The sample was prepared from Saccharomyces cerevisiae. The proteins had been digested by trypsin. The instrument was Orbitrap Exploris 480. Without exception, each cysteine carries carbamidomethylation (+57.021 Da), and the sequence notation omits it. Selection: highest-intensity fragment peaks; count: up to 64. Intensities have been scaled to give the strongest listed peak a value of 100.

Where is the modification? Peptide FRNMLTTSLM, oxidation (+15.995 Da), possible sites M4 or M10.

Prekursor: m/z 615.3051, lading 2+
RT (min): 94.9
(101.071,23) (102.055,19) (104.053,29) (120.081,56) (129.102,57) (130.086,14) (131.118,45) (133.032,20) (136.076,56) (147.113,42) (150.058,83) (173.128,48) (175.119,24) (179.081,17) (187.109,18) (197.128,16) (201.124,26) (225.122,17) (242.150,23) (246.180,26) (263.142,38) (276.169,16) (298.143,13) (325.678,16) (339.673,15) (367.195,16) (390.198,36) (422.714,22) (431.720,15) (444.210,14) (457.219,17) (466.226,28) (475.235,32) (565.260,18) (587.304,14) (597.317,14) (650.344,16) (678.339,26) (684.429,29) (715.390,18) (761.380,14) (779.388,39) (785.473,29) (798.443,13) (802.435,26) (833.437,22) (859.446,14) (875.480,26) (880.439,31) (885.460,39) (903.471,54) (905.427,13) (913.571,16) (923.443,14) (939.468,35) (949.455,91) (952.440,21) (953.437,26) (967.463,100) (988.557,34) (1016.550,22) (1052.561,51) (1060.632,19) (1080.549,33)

Site: M4. Peptide: FRNM[Oxidation]LTTSLM. Placement on M4 fits y1 at 150.058, b6 at 779.388 and b8 at 967.463; placement on M10 does not.

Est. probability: 0.99
Peak annotations: 150.058 is y1, 263.142 is y2, 565.260 is b4, 678.339 is b5, 339.673 is b5++, 779.388 is b6, 390.198 is b6++, 880.439 is b7, 967.463 is b8, 1080.549 is b9, 715.390 is b6-CH4SO, 761.380 is b6-H2O, 431.720 is b7-H2O++, 903.471 is b8-CH4SO, 949.455 is b8-H2O, 475.235 is b8-H2O++, 1016.550 is b9-CH4SO, 650.344 is a5, 939.468 is a8, 1052.561 is a9, 104.053 is M immonium, 120.081 is F immonium